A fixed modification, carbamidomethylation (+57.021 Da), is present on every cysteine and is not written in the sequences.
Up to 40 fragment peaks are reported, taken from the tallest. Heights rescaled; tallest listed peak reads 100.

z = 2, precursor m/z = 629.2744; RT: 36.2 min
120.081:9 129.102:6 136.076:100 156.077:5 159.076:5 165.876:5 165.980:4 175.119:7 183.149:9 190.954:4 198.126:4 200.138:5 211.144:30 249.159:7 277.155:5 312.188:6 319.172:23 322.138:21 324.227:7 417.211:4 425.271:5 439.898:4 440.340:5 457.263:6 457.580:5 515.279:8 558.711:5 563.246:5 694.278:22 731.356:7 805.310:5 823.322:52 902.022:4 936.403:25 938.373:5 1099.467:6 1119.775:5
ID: TGYIEMEN[Deamidated]GSR
Probability: 98%
Chemical formula: C51H80N14O21S; Monoisotopic mass: 1256.5343 Da; Precursor error: -0.1 ppm; Share of listed intensity explained: 65%; Residues whose order the peaks leave open: T1-G2, E7-N8, G9-S10
Interpreted peaks: 136.076 is Y immonium, 823.322 is y7+, 936.403 is y8+, 319.172 is y3+, 694.278 is y6+, 322.138 is b3+, 249.159 is internal-YI-CO, 175.119 is y1+, 1099.467 is y9+, 563.246 is y5+, 805.310 is y7-H2O+, 277.155 is internal-YI, 159.076 is b2+, 417.211 is b4-H2O+

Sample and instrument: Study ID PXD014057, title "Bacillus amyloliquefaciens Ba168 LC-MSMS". Species: Bacillus amyloliquefaciens. Sample details: strain: Ba168 (CGMCC 6462); material: culture supernatant proteins; medium: inorganic nitrogen medium (glucose, ammonium sulfate); time: 72 h; extract: ammonium sulfate precipitate, tryptic digest. Enzymatic digestion was performed using trypsin. Which instrument? Q Exactive.